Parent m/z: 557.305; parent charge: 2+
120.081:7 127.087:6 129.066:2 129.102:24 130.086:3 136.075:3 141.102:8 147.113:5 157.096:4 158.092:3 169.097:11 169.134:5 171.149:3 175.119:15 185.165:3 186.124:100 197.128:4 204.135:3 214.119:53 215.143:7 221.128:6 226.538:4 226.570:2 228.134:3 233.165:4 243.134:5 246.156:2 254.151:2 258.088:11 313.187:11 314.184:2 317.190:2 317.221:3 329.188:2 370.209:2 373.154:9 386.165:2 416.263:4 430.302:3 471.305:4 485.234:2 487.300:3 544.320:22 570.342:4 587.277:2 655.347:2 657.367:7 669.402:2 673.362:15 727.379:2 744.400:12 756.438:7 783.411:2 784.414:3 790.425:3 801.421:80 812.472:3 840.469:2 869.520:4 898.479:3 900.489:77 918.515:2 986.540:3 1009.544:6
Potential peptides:
* NVVGAEGAVAAR - 99%
Intensity explained: 71% | Cleavages seen: 10 of 11 | Species: Fervidobacterium pennivorans | Neutral mass: 1112.595 Da | Termini: one end was not made by the enzyme | Order not fixed by the main ion series: N1-V2
Ion assignments: 175.12 = y1 +R, 246.16 = y2 +A, 317.19 = y3 +A, 416.26 = y4 +V, 487.30 = y5 +A, 544.32 = y6 +G, 673.36 = y7 +E, 744.40 = y8 +A, 801.42 = y9 +G, 900.49 = y10 +V, 214.12 = b2 +NV, 313.19 = b3 +V, 370.21 = b4 +G, 158.09 = y1-NH3, 655.35 = y7-H2O, 727.38 = y8-NH3, 783.41 = y9-H2O, 186.12 = a2, 129.07 = internal GA, 129.10 = internal VG-CO, 157.10 = internal VG, 228.13 = internal VGA

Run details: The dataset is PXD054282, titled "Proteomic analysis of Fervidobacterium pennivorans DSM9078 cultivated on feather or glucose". The sample was taken from Fervidobacterium pennivorans DSM 9078. Protease used: trypsin. The peptides were measured on Orbitrap Exploris 480.